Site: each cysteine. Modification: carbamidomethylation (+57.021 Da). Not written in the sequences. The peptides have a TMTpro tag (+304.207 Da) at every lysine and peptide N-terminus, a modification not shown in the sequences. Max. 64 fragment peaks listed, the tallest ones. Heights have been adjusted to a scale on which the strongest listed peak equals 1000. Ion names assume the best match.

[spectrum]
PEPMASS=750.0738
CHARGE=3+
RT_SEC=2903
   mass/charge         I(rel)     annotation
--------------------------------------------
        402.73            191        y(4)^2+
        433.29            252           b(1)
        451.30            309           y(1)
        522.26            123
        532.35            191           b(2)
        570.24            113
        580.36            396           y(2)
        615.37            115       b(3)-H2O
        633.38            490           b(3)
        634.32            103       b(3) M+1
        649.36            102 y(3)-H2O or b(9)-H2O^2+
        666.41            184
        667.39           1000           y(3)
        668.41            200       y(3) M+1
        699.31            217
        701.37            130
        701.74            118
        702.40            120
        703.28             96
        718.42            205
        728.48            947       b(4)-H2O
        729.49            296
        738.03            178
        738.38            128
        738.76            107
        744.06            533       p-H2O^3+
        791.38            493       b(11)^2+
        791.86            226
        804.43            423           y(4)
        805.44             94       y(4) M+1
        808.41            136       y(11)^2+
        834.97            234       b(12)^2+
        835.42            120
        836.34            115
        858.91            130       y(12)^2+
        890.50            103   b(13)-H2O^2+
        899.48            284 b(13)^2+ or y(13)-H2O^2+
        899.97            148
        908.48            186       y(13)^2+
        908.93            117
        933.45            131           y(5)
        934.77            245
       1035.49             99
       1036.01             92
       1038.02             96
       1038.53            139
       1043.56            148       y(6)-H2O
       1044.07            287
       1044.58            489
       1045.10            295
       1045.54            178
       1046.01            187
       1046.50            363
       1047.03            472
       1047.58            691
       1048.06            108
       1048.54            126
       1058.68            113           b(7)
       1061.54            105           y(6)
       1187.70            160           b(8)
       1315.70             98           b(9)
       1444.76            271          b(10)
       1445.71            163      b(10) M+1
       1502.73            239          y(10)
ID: QVTIPSQEQEHSQ[Deamidated]K (0.99)
Formula: C84[13C]14H160N22[15N]4O33; Calculated monoisotopic mass: 2247.1992 Da; Share of listed intensity explained: 56%; Bond coverage: 11 of 13; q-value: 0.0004; Observed mass: 2247.200 Da; Residues whose order the peaks leave open: P5-Q7

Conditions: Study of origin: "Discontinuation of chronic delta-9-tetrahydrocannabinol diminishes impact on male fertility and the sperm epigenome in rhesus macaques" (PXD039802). Origin (species): Macaca mulatta. Sample conditions: run type: fraction series; material: seminal fluid; mixed conditions: pre-THC, moderate THC, heavy THC and post-discontinuation samples plus pooled reference. Digest: trypsin. What were the spectra measured on? Orbitrap Fusion. Fragments were measured at unit resolution, so match them within 0.5 m/z.